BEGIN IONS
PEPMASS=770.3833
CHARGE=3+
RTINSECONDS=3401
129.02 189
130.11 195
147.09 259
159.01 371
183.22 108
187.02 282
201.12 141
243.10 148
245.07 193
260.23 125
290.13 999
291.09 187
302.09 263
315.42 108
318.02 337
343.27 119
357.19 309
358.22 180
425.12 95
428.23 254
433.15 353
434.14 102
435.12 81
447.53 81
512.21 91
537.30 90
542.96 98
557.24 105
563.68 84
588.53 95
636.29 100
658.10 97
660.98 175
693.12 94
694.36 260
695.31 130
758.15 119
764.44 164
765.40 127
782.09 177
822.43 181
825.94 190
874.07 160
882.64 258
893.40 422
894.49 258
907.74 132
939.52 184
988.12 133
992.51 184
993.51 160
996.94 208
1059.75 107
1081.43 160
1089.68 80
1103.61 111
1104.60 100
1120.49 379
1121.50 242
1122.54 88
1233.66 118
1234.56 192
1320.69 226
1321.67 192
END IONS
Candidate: MWDLNSNQSIQVAQHEAPIK
Certainty: 0.99
Molecular formula: C100H157N29O32S
Calculated mass: 2308.1270 Da
Mass error: +0.5 ppm
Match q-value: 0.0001
Source protein: Rae1 protein homolog (XELAEV_18043499mg, A0A974H2F2)
Position in protein: 112-131
Measured neutral mass: 2308.128 Da
Matched peaks: a2 (290.13), y8 (893.40), y10 (1120.49), Imm-W (159.01), b3 (433.15), b2 (318.02), y3 (357.19), y6 (694.36), y1 (147.09), y8 isotope (894.49), y16++ (882.64), y4 (428.23), y10 isotope (1121.50), y12 (1320.69), y18++ (996.94), y12 isotope (1321.67), y1-H2O (129.02), y9 (992.51), y7 (822.43), y14++ (782.09), y12++ (660.98), precursor-H2O+++ (764.44), y2-NH3 (243.10), y6 isotope (695.31), y2 (260.23), y11 (1233.66), y5 (557.24), b3 isotope (434.14), y19++ (1089.68)

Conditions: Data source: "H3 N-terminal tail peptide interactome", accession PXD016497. Origin (species): Xenopus laevis. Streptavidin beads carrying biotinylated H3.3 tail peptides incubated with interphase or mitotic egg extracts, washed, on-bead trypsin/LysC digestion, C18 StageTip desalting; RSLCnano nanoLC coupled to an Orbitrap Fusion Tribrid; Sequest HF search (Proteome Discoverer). Conditions of this sample: material: egg extract; extract: biotinylated H3.3 N-terminal tail peptide pull-down, streptavidin beads. Digest: trypsin. Precursor fragmentation: HCD. The fragment scans are low resolution (about ±0.5 m/z).